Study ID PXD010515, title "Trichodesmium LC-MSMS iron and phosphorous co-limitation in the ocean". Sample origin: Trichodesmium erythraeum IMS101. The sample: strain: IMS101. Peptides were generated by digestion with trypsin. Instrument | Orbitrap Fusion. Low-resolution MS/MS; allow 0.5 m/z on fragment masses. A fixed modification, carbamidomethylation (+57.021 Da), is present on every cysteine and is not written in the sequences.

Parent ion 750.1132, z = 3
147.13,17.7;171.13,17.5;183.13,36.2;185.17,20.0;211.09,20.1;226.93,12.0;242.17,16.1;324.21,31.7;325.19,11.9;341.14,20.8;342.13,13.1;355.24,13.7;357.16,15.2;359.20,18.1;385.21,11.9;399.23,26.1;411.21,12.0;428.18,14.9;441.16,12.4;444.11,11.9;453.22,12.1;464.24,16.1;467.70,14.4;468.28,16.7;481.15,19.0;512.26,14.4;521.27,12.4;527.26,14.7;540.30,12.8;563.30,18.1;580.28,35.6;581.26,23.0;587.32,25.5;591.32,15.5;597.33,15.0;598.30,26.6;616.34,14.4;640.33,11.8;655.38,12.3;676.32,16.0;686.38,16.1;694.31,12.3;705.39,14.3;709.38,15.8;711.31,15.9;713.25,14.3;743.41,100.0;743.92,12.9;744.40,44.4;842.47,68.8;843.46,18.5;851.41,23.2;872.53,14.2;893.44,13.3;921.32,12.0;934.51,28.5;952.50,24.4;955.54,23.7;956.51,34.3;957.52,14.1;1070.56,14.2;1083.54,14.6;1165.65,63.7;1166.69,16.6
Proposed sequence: LQDGILAGTTLPLLVGVNNLVK
Confidence: 99%
Other candidates: none found
Modified residues: none | Formula: C102H178N26O30 | Calculated mass: 2247.3202 Da | Error: -1.1 ppm | Explained intensity: 40% | Bonds covered: 14 of 21 | Protein match: N-acetylglucosamine 6-phosphate deacetylase (Tery_4474, Q10WB3) | Location: 311-332 | Protein's organism: Trichodesmium erythraeum | Precursor neutral mass: 2247.318 Da | Residues the ladder does not order: L1-Q2, G4-I5, G8-L11, L20-V21
Annotated peaks:
147.13,17.7 <y1>;171.13,17.5 <?>;183.13,36.2 <?>;185.17,20.0 <?>;211.09,20.1 <?>;226.93,12.0 <?>;242.17,16.1 <b2>;324.21,31.7 <?>;325.19,11.9 <?>;341.14,20.8 <?>;342.13,13.1 <?>;355.24,13.7 <?>;357.16,15.2 <b3>;359.20,18.1 <y3>;385.21,11.9 <?>;399.23,26.1 <?>;411.21,12.0 <?>;428.18,14.9 <?>;441.16,12.4 <?>;444.11,11.9 <?>;453.22,12.1 <?>;464.24,16.1 <?>;467.70,14.4 <?>;468.28,16.7 <?>;481.15,19.0 <?>;512.26,14.4 <?>;521.27,12.4 <?>;527.26,14.7 <b5>;540.30,12.8 <?>;563.30,18.1 <?>;580.28,35.6 <?>;581.26,23.0 <?>;587.32,25.5 <y5>;591.32,15.5 <b12^2>;597.33,15.0 <?>;598.30,26.6 <?>;616.34,14.4 <?>;640.33,11.8 <b6>;655.38,12.3 <?>;676.32,16.0 <?>;686.38,16.1 <y6>;694.31,12.3 <b7-NH3>;705.39,14.3 <?>;709.38,15.8 <?>;711.31,15.9 <b7>;713.25,14.3 <?>;743.41,100.0 <y7>;743.92,12.9 <?>;744.40,44.4 <?>;842.47,68.8 <y8>;843.46,18.5 <y8 iso1>;851.41,23.2 <b9-H2O>;872.53,14.2 <?>;893.44,13.3 <?>;921.32,12.0 <?>;934.51,28.5 <?>;952.50,24.4 <b10-H2O>;955.54,23.7 <y9>;956.51,34.3 <?>;957.52,14.1 <?>;1070.56,14.2 <?>;1083.54,14.6 <b11>;1165.65,63.7 <y11>;1166.69,16.6 <y11 iso1>